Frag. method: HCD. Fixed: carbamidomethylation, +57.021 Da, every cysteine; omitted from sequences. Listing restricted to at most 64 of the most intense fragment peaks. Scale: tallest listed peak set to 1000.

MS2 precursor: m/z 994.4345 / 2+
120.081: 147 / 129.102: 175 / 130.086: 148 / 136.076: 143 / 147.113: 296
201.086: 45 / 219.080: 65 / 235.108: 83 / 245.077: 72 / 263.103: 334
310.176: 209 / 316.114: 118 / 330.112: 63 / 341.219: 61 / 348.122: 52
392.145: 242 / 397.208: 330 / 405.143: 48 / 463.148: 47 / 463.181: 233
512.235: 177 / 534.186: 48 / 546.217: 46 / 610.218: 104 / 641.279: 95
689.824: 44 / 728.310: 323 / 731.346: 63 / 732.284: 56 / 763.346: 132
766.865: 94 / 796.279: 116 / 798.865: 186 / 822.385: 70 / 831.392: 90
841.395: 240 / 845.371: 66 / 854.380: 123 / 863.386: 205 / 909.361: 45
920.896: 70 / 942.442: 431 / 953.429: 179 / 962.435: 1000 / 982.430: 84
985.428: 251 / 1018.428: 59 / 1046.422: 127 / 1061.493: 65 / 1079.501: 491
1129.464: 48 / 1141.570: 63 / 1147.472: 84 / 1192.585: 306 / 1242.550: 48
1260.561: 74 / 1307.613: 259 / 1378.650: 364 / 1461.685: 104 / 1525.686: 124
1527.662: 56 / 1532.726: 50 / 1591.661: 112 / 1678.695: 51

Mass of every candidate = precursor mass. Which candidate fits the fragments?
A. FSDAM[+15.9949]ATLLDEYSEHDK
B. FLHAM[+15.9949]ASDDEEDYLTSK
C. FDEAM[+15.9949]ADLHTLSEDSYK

Option C: FDEAM[+15.9949]ADLHTLSEDSYK. Matched b and y ions by option: 3 for A, 2 for B and 29 for C.

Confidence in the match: confident
Ion assignments: prec-CH4SO++ = 962.435, y9 = 1079.501, y8 = 942.442, y12 = 1378.650, b2 = 263.103, y3 = 397.208, y6 = 728.310, y10 = 1192.585, y1 = 147.113, y11 = 1307.613, prec-H2O++ = 985.428, b3 = 392.145, y7 = 841.395, b4 = 463.181, y2 = 310.176, y15++ = 863.386, y14++ = 798.865, y4 = 512.235, y1-H2O = 129.102, y1-NH3 = 130.086, imm(F) = 120.081, imm(Y) = 136.076, y13++ = 763.346, b9 = 1046.422, y13 = 1525.686, y15-H2O++ = 854.380, int(DEA) = 316.114, b7 = 796.279, b14 = 1591.661, b5 = 610.218, y13-CH4SO = 1461.685, y5 = 641.279, y14-CH4SO++ = 766.865, y15-CH4SO++ = 831.392, b9-CH4SO = 982.430, b10 = 1147.472, a2 = 235.108, b11 = 1260.561, int(DE) = 245.077, y16++ = 920.896, b8-CH4SO = 845.371, y9-H2O = 1061.493, int(AM[+15.9949]) = 219.080, y13-CH4SO++ = 731.346, int(EAM[+15.9949]-H2O) = 330.112, a9 = 1018.428, b14-CH4SO = 1527.662, b7-CH4SO = 732.284, int(EAM[+15.9949]) = 348.122, b15 = 1678.695, y14-CH4SO = 1532.726, int(AM[+15.9949]AD) = 405.143, b11-H2O = 1242.550, b10-H2O = 1129.464, int(DEAM[+15.9949]) = 463.148, b5-CH4SO = 546.217, int(EA) = 201.086, b8 = 909.361, y12++ = 689.824